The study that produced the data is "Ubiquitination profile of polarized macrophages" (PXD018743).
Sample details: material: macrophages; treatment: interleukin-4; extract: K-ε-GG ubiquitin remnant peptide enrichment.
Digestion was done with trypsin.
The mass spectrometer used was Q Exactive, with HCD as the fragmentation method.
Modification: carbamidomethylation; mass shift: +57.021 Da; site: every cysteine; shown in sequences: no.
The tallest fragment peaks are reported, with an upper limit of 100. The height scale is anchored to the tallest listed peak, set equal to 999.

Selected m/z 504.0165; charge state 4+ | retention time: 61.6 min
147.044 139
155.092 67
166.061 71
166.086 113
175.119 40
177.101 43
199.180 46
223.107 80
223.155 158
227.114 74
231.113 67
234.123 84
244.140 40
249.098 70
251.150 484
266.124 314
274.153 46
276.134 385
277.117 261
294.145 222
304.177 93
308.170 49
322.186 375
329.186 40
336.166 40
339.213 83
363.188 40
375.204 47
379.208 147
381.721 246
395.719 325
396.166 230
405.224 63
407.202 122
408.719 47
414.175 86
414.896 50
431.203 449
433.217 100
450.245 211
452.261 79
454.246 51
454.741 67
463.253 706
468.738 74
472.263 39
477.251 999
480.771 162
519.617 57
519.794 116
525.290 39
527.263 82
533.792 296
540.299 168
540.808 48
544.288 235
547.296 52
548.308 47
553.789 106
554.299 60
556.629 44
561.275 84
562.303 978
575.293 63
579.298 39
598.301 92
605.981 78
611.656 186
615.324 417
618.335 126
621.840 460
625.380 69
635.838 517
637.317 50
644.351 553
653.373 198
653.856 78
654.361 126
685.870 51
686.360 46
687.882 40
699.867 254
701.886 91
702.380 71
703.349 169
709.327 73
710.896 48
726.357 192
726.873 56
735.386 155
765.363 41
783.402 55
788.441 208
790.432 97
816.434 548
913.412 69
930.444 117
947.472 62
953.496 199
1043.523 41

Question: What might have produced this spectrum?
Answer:
  YSRPAQLHIGFQALHQF (confident)

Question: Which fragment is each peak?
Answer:
477.251  b(8)^2
562.303  b(10)^2
463.253  y(16)^4
816.434  b(7)
635.838  b(11)^2
251.150  int LH
431.203  y(3)
615.324  y(5)
276.134  y(2)-H2O
322.186  int ALH
266.124  int HQ
533.792  b(9)^2
277.117  y(2)-NH3
699.867  b(12)^2
544.288  y(4)
294.145  y(2)
450.245  int AQLH
788.441  a(7)
953.496  b(8)
726.357  y(6)-NH3
703.349  b(6)
223.155  int LH-CO
735.386  b(13)^2
379.208  a(3)
407.202  b(3)
930.444  y(8)-NH3
166.086  y(1)
553.789  b(10)-NH3^2
598.301  y(5)-NH3
414.175  y(3)-NH3
527.263  y(4)-NH3
223.107  a(2)
468.738  b(8)-NH3^2
575.293  b(5)
947.472  y(8)
726.873  b(13)-NH3^2
547.296  a(5)
308.170  y(5)^2
408.719  b(7)^2
375.204  b(10)^3
1043.523  y(9)-NH3
244.140  int SR